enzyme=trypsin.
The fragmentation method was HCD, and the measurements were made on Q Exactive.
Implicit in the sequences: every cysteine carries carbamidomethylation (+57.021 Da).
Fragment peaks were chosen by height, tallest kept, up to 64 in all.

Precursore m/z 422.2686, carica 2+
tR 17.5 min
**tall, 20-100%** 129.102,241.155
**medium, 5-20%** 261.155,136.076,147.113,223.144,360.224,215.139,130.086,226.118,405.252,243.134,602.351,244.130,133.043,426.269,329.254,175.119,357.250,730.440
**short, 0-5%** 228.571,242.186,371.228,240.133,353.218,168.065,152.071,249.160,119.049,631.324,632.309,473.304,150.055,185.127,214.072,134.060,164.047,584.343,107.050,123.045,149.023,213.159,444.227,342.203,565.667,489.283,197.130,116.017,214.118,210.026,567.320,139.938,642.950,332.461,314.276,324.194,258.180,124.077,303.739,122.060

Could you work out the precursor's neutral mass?
Evaluating 2 × (m/z − 1.00728) gives 842.523 Da.

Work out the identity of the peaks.
y1	147.11
y2	261.16
y3	360.22
y4	473.30
y5	602.35
y6	730.44
b2	242.19
b3	371.23
y1-18	129.10
y1-17	130.09
y2-17	244.13
y5-18	584.34
b3-18	353.22
int. EIV-18	324.19
int. EIV	342.20

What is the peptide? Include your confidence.
IKEIVNK
Conf.: confident, 99%

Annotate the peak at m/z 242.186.
The signal at m/z 242.186 corresponds to b2, namely the first 2 residues (IK), charge 1+.

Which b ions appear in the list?
b2 and b3.

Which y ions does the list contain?
y1, y2, y3, y4, y5 and y6.

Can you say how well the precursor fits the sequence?
The theoretical m/z is 422.2686, which gives an error of +0.1 ppm.